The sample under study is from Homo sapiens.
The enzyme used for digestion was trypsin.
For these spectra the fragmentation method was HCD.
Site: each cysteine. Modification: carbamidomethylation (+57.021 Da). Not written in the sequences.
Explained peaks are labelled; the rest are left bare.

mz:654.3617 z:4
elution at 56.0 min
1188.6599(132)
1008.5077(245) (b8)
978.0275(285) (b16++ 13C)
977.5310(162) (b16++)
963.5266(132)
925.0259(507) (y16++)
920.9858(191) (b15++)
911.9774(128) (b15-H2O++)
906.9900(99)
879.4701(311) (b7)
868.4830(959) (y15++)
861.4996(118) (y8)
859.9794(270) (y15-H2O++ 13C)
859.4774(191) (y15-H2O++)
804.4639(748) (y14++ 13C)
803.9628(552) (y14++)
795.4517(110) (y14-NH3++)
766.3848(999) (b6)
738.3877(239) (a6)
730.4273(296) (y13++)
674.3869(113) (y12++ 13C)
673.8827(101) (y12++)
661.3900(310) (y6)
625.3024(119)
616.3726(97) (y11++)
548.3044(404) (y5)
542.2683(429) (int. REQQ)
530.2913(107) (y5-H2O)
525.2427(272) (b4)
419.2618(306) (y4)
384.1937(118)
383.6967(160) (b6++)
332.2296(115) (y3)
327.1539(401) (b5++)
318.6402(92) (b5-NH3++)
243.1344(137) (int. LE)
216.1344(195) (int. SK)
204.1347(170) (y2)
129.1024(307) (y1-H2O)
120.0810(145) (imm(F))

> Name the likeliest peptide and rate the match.
[-17.0265]-QREQQLLEFLDRLTSLLESKGK, very strong, 99%

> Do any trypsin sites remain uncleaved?
3, located after R2, R12 and K20.